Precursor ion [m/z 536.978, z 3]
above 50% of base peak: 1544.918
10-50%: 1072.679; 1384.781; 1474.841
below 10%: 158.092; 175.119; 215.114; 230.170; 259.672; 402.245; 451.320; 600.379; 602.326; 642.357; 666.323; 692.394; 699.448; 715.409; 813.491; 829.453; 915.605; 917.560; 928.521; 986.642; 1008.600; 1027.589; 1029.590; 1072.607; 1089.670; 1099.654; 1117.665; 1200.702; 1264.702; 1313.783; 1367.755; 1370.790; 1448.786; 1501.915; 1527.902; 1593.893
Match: (tmtpro)-GRVVNISSM(ox)LGR
Probability correct: 90%
Modifications: a TMTpro tag on the N-terminus and oxidation on M9; Molecular formula: C61[13C]7H122N20[15N]2O20S; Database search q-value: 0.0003; Protein match: D-beta-hydroxybutyrate dehydrogenase, mitochondrial (Bdh1, Q80XN0); Position in protein: 188-199; Observed mass: 1607.912 Da; Residues the ladder does not order: G1-R2, V3-I6, L10-G11
Labelled peaks: {"y1": 175.12, "y6-CH4SO": 602.33, "b3-NH3": 600.38, "b9-CH4SO": 1200.70, "a8": 1089.67, "b8": 1117.67, "y8-CH4SO": 829.45, "y1-NH3": 158.09, "y9-CH4SO": 928.52, "y10-CH4SO": 1027.59, "y7-CH4SO": 715.41, "b9": 1264.70, "b5-NH3": 813.49, "y6": 666.32, "b8-H2O": 1099.65, "b4-NH3": 699.45, "b2(2+)": 259.67, "b10-CH4SO": 1313.78, "y2-NH3": 215.11}

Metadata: Sample from Mus musculus. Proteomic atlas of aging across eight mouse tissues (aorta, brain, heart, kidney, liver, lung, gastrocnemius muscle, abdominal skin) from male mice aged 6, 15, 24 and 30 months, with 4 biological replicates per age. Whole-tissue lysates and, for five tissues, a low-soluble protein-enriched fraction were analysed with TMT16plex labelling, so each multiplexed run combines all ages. Recorded for this sample: strain: C57BL/6J; genotype: wild type; mixed in run: ages 6, 15, 24 and 30 months. The proteins underwent trypsin digestion. Source instrument: Orbitrap Fusion Lumos.